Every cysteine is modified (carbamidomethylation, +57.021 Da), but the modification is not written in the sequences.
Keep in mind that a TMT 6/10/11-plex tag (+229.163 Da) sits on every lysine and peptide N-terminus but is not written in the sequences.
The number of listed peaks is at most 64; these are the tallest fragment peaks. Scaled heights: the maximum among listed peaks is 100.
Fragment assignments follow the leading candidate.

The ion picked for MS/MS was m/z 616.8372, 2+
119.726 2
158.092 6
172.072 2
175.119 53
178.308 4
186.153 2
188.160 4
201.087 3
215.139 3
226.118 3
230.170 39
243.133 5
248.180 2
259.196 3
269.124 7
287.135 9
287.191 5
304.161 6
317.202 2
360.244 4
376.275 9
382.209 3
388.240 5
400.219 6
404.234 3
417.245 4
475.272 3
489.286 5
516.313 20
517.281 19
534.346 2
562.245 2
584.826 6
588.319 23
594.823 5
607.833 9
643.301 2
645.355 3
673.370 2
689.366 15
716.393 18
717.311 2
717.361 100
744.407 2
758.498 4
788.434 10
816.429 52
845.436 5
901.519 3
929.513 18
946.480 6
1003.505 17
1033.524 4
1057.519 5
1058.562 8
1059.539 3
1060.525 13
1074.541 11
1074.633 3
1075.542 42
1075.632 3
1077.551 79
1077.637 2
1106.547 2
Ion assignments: 717.36 b5; 175.12 y1; 816.43 b6; 230.17 intact tag; 588.32 b4; 516.31 y4; 517.28 b3; 929.51 b7; 716.39 y6; 689.37 a5; 788.43 a6; 607.83 prec-H2O²⁺; 287.14 y2-NH3; 1058.56 b8; 400.22 y3-NH3; 158.09 y1-NH3; 304.16 y2; 946.48 y8; 845.44 y7; 287.19 b1; 243.13 int(LE); 489.29 a3; 388.24 b2; 417.25 y3; 360.24 a2; 201.09 int(EA); 259.20 a1; 215.14 int(LE-CO); 901.52 a7; 645.36 y5
Best hit: GTEAEVLER (almost certain)
Formula: C49[13C]4H90N13[15N]O19
Theoretical neutral mass: 1231.6611 Da
Error: -1.0 ppm
Matched intensity: 64%
Backbone bonds with an ion: 8 of 8
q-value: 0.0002
Source protein: 4-trimethylaminobutyraldehyde dehydrogenase (Aldh9a1, Q9JLJ2)
Cleavage: one end was not made by the enzyme
Order taken from the database: none

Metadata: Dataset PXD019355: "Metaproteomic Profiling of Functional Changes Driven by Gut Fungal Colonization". The sample was sourced from Mus musculus. Jejunal tissue lysed by bead-beating, trypsin digested, TMT 6-plex labelled, C18 nanoLC 120 min gradient, Orbitrap Fusion Lumos with MS2 and MS3 (SPS) acquisition. Experimental condition: material: jejunal tissue. Digestion: trypsin. Fragment spectra were generated by HCD and measured on Orbitrap Fusion Lumos.